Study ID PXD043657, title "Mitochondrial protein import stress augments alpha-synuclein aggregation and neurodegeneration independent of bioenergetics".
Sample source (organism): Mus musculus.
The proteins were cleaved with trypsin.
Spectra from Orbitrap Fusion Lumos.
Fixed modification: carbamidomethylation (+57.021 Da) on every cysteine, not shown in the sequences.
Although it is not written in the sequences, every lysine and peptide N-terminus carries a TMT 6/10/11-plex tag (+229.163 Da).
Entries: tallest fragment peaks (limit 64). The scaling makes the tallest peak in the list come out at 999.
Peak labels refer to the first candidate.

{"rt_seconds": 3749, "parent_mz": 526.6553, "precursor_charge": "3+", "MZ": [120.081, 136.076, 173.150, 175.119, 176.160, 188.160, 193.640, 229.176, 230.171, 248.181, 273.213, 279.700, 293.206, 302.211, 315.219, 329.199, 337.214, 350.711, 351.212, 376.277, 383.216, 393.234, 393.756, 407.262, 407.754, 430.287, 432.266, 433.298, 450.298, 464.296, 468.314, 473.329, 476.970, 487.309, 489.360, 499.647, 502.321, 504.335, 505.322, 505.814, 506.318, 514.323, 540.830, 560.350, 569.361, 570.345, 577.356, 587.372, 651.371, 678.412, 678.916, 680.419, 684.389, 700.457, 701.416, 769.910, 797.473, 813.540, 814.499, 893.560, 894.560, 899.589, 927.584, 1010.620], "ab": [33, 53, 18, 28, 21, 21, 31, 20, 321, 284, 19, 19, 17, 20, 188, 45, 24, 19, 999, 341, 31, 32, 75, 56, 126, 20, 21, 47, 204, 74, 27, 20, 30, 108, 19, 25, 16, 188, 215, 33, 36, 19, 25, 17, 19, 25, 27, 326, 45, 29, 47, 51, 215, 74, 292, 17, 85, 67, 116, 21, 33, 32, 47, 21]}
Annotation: 376.277 [y1]; 504.335 [y2]; 651.371 [y3]; 193.640 [b1^2]; 701.416 [b4]; 351.212 [b4^2]; 814.499 [b5]; 407.754 [b5^2]; 927.584 [b6]; 464.296 [b6^2]; 487.309 [y2-NH3]; 587.372 [y3-CH4SO]; 700.457 [y4-CH4SO]; 813.540 [y5-CH4SO]; 468.314 [b2-NH3]; 569.361 [b3-NH3]; 684.389 [b4-NH3]; 797.473 [b5-NH3]; 1010.620 [b7-CH4SO]; 899.589 [a6]; 505.322 [prec-CH4SO^3]; 230.171 [whole tag]
Assignment: RVTDIIM(ox)QK
Probability correct: 99%
Alternatives: none in contention
Molecular formula: C63[13C]8H126N16[15N]2O19S
Error: +4.1 ppm
Intensity explained: 68%
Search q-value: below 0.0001
Neutral mass: 1576.944 Da
Residues whose order the peaks leave open: V2-D4